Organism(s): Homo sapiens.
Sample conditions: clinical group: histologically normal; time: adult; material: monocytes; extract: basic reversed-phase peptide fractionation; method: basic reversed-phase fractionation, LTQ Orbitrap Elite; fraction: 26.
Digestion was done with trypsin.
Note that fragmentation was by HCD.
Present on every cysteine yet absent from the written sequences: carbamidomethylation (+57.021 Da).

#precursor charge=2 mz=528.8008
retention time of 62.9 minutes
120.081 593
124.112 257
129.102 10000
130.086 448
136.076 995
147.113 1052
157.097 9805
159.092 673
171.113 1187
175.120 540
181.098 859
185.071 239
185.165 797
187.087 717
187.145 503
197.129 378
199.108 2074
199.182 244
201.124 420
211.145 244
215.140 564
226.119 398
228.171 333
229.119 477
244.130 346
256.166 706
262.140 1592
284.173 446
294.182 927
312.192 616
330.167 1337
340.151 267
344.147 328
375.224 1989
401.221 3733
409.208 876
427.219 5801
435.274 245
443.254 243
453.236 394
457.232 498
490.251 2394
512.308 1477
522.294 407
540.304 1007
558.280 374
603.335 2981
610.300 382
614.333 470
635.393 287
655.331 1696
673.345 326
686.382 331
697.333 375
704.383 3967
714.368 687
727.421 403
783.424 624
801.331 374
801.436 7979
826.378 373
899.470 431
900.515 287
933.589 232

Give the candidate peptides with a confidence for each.
[Carbamyl]-LVPTLDLDK [almost certain, 99%]

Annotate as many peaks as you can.
129.102: a1+
157.097: b1+
801.436: y7+
427.219: internal PTLD
704.383: y6+
401.221: y7++
603.335: y5+
490.251: y4+
199.108: internal PT
375.224: y3+
655.331: internal PTLDLD
262.140: y2+
330.167: internal TLD
171.113: internal PT-CO
147.113: y1+
540.304: internal PTLDL
294.182: internal PTL-H2O
181.098: internal PT-H2O
256.166: b2+
783.424: y7-H2O+
312.192: internal PTL
215.140: internal TL
187.145: internal TL-CO
457.232: internal LDLD
229.119: internal LD
130.086: y1-NH3+
201.124: internal LD-CO
197.129: internal VP
244.130: y2-H2O+
228.171: a2+
344.147: internal DLD
443.254: internal TLDL

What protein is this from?
Ubiquitin-like modifier-activating enzyme ATG7 (ATG7, O95352), residues 344 to 352.